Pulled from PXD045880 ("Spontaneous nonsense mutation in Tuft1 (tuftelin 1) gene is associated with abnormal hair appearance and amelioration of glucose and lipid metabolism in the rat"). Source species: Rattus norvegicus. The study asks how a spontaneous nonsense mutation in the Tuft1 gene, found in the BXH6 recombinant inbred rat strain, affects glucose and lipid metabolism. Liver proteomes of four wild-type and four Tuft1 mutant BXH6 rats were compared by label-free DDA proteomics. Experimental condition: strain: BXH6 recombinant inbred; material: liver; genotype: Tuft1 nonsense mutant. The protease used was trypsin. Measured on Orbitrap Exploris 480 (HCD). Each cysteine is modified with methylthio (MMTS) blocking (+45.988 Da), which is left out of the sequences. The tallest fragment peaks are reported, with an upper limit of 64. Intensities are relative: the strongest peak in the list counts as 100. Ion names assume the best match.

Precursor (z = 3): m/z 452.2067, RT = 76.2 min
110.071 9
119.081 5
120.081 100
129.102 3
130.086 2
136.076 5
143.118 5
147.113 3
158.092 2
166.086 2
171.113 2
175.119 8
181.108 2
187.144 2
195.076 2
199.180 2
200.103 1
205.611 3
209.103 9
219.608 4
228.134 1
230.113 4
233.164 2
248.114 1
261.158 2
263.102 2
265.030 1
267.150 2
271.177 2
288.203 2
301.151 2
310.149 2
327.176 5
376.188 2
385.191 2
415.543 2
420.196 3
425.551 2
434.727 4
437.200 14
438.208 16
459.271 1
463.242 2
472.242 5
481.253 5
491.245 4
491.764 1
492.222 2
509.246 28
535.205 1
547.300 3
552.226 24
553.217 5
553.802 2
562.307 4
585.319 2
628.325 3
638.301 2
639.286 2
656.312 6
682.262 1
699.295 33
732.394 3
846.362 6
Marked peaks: 110.07 [imm H] | 120.08 [imm F] | 158.09 [y1-NH3] | 175.12 [y1] | 181.11 [a2] | 200.10 [internal-QA] | 209.10 [b2] | 219.61 [b4++] | 230.11 [internal-TQ] | 263.10 [internal-FD] | 265.03 [internal-DC] | 271.18 [y2-NH3] | 288.20 [y2] | 301.15 [internal-ATQ] | 310.15 [b3] | 420.20 [b4-H2O] | 437.20 [y3] | 438.21 [b4] | 481.25 [a5] | 492.22 [b5-NH3] | 509.25 [b5] | 535.21 [y4-NH3] | 552.23 [y4] | 638.30 [b6-H2O] | 639.29 [b6-NH3] | 656.31 [b6] | 682.26 [y5-NH3] | 699.30 [y5] | 846.36 [y6]
Assignment: HATQAFFDCLR 99%
PTMs: only the fixed ones | Elemental formula: C59H87N17O16S2 | Calculated monoisotopic mass: 1353.5958 Da | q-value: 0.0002 | Protein match: Dehydrogenase/reductase SDR family member 7B (Dhrs7b, Q5RJY4) | Position in protein: 212-222 | Species: Rattus norvegicus | Neutral mass: 1353.598 Da | Order not fixed by the main ion series: H1-A2